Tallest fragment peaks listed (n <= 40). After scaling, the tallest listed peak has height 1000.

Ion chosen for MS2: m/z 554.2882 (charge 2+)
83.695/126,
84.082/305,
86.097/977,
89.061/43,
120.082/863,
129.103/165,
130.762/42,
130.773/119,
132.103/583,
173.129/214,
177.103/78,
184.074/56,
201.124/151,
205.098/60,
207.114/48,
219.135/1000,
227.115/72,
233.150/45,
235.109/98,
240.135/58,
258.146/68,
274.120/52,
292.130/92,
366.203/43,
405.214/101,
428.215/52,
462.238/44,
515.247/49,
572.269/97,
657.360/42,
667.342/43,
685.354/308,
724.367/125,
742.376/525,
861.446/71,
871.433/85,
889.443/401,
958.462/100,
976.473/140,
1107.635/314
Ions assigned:
132.103,y1 +L
219.135,y2 +S
366.203,y3 +F
258.146,b2 +KE
515.247,b5 +EGA
572.269,b6 +G
685.354,b7 +L
742.376,b8 +G
889.443,b9 +F
976.473,b10 +S
201.124,y2-H2O
405.214,y4-H2O
240.135,b2-H2O
667.342,b7-H2O
724.367,b8-H2O
871.433,b9-H2O
958.462,b10-H2O
657.360,a7
861.446,a9
177.103,int(GF-CO)
205.098,int(GF)
207.114,int(FS-CO)
235.109,int(FS)
274.120,int(GFS-H2O)
292.130,int(GFS)
84.082,Imm-K-NH3
86.097,Imm-L/I
120.082,Imm-F
ID: KEEGAGLGFSL
Estimated probability: 99%
Also possible: none
Modifications: none
Molecular formula: C49H78N12O17
Share of listed intensity explained: 84%
Cleavages seen: 7 of 10
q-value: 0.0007

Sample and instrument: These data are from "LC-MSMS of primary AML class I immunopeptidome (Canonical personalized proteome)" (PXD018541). Sample organism: Homo sapiens. The sample: material: leukemic blasts; clinical group: acute myeloid leukemia; extract: MHC class I peptides. These are peptides measured without any protease digest. Acquisition was done on Q Exactive HF.